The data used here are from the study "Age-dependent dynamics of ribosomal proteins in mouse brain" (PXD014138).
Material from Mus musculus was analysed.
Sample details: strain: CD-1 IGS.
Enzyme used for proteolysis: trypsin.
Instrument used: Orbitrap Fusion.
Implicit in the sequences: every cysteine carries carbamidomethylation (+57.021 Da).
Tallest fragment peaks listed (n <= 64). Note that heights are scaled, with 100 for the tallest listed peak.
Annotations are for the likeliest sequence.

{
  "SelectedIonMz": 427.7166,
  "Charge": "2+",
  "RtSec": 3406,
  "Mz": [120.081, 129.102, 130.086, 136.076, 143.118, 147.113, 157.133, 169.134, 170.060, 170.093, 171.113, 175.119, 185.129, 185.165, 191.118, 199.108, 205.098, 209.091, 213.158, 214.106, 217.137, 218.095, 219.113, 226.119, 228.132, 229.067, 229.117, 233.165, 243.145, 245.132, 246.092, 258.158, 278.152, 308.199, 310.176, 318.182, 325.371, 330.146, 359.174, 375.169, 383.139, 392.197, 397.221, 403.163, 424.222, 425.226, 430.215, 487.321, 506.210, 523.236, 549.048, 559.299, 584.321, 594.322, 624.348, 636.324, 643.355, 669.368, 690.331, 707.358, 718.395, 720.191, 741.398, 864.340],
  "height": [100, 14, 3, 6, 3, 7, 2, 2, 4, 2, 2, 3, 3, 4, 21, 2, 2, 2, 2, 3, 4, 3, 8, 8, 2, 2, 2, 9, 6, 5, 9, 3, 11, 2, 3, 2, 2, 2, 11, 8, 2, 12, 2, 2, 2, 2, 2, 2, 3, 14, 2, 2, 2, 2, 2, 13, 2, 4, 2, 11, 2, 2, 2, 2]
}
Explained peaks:
120.081,imm(F)
129.102,y1-H2O
130.086,y1-NH3
147.113,y1
157.133,internal-AL-CO
185.129,internal-AL
191.118,a2
217.137,internal-LM-CO
218.095,internal-MN-CO
219.113,b2
245.132,internal-LM
246.092,internal-MN
278.152,y2
359.174,internal-LMN
375.169,y3-NH3
392.197,y3
430.215,internal-ALMN
506.210,y4-NH3
523.236,y4
636.324,y5
690.331,y6-NH3
707.358,y6
Hits:
  FALMNMK, probability 99%
Mods: none
Molecular formula: C38H63N9O9S2
Mass error: -0.4 ppm
Matched intensity: 71%
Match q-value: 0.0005
Observed mass: 853.419 Da
Residues whose order the peaks leave open: none